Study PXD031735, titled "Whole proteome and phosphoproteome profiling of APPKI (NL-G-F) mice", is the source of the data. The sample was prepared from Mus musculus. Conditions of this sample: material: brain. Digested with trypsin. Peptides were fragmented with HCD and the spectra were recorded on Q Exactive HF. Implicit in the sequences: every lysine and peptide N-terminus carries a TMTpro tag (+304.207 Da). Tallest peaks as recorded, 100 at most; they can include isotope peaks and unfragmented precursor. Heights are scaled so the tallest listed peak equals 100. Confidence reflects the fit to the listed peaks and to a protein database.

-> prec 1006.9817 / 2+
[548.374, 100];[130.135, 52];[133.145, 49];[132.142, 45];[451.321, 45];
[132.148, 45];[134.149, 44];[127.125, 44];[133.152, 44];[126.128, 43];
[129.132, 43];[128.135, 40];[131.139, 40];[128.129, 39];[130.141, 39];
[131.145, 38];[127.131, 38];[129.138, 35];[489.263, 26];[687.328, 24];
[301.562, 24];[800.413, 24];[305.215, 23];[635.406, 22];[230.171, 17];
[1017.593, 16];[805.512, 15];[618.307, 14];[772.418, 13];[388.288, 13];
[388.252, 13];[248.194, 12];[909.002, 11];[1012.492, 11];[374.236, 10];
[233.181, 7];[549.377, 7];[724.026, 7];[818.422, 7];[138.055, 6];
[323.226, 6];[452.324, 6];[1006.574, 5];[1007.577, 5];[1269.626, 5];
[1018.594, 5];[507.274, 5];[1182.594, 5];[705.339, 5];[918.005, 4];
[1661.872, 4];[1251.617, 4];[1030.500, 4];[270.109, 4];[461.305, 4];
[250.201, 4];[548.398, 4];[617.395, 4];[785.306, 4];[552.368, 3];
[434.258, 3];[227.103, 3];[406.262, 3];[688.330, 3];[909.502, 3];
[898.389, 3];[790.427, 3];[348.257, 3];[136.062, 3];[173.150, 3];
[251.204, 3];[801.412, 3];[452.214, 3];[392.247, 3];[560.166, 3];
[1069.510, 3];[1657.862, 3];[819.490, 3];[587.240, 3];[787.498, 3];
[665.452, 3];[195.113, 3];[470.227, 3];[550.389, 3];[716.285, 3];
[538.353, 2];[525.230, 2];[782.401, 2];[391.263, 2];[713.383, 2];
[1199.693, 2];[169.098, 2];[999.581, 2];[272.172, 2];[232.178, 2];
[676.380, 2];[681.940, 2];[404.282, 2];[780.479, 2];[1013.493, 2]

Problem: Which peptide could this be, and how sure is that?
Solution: S(+79.97)DES(+79.97)LPDGLSPK (confidence 99%)

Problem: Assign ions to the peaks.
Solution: 126.128 reporter ion; 127.125 reporter ion; 127.131 reporter ion; 128.129 reporter ion; 128.135 reporter ion; 129.132 reporter ion; 129.138 reporter ion; 130.135 reporter ion; 130.141 reporter ion; 131.139 reporter ion; 131.145 reporter ion; 132.142 reporter ion; 132.148 reporter ion; 133.145 reporter ion; 133.152 reporter ion; 134.149 reporter ion; 270.109 internal PDG; 305.215 cleaved tag; 451.321 y1; 452.324 y1 isotope; 470.227 internal PDGLS; 489.263 b2-H3PO4; 548.374 y2; 549.377 y2 isotope; 587.240 b2; 617.395 y3-H2O; 618.307 b3-H3PO4; 635.406 y3; 716.285 b3; 785.306 b4-H3PO4; 787.498 y5-H2O; 805.512 y5; 898.389 b5-H3PO4; 999.581 y7-H2O; 1017.593 y7; 1018.594 y7 isotope; 1199.693 y9-H3PO4

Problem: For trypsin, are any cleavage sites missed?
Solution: No.

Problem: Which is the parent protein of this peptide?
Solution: RING finger protein 214 (Rnf214, Q8BFU3), residues 27 to 38.

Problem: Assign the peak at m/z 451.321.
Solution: What appears at m/z 451.321 is y1, namely the last residue (K), charge 1+.